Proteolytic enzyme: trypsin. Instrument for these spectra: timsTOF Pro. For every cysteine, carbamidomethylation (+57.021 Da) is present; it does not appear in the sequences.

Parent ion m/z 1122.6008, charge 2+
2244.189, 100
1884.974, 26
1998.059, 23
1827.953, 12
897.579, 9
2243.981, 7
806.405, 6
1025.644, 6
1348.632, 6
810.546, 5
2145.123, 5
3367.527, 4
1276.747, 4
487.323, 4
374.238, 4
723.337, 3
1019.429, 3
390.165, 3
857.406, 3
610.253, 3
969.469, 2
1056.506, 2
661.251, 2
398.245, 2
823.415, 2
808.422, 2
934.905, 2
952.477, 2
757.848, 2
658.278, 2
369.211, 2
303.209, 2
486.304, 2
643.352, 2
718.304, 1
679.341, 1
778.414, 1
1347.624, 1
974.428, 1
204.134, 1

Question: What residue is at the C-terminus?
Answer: K, that is, lysine.

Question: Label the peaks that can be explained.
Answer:
204.134,y2 +GK
374.238,y4 +AV
487.323,y5 +L
810.546,y8 +PLI
897.579,y9 +S
1025.644,y10 +Q
1827.953,y16
1884.974,y17 +G
1998.059,y18 +I
2145.123,y19 +F
643.352,b6
806.405,b7 +Y
969.469,b8 +Y
1056.506,b9 +S
1347.624,b11 +YQ
778.414,a7
2244.189,parent
390.165,int(PEY)

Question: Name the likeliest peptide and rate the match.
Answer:
1. VFIGPEYYSYQSPLILAVGK (99%)

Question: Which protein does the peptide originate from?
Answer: Hemopexin (hpxb, A0A8C1ZVV5, Cyprinus carpio), residues 459 to 478 (not unique: other genes encoding it, 1).